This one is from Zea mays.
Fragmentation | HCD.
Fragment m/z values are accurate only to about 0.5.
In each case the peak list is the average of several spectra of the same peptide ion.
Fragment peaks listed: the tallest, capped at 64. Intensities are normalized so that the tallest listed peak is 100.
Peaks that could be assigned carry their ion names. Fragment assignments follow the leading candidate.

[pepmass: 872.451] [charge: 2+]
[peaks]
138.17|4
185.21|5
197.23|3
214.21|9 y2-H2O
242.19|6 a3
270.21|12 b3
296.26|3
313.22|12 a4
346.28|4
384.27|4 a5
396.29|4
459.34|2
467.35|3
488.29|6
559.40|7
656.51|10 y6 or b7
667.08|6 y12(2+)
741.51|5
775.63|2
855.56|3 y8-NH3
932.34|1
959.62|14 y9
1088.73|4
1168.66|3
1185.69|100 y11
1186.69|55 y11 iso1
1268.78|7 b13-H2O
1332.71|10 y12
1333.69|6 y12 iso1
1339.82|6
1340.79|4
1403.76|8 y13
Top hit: VVAAAM(+15.99)PESESPTLLGR
Probability: 0.99
Modifications: oxidation on M6
Calculated mass: 1742.8873 Da
Residues the ladder does not order: V1-A3, P7-E8, S9-R17